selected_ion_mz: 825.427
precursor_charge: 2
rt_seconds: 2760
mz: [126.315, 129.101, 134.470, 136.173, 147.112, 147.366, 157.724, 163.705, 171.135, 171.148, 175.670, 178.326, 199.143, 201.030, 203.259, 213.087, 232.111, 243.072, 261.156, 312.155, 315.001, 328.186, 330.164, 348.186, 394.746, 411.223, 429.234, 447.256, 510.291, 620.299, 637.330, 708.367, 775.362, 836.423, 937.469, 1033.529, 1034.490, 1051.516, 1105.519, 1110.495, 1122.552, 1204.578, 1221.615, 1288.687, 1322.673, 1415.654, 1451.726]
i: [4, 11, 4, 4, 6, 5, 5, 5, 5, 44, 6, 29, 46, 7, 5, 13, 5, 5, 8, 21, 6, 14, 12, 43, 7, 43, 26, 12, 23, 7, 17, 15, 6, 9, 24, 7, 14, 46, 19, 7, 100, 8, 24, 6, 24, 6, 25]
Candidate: VVETVANTQAW(kyn)VSNK (prob. 90%)
Matched intensity: 81%; Measured neutral mass: 1648.839 Da; Order not fixed by the main ion series: none
Fragment annotation: 1122.552 y10+, 1051.516 y9+, 199.143 b2+, 171.148 a2+, 348.186 y3+, 411.223 b4-H2O+, 429.234 b4+, 1451.726 y13+, 937.469 y8+, 1221.615 y11+, 1322.673 y12+, 510.291 b5-H2O+, 312.155 int(VET-H2O), 1105.519 y10-NH3+, 637.330 y5+, 708.367 y6+, 1034.490 y9-NH3+, 328.186 b3+, 447.256 y4+, 330.164 int(VET), 129.101 y1-H2O+, 836.423 y7+, 1204.578 y11-NH3+, 261.156 y2+, 620.299 y5-NH3+, 147.112 y1+

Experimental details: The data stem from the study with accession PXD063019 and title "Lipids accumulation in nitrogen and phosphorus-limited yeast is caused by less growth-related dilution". The study's record names Yarrowia lipolytica and Rhodotorula toruloides. Experimental condition: strain: IFO0880; material: cells; method: label-free data-dependent acquisition, Orbitrap Fusion Lumos. The peptides come from proteins digested with trypsin. Dissociation method: HCD.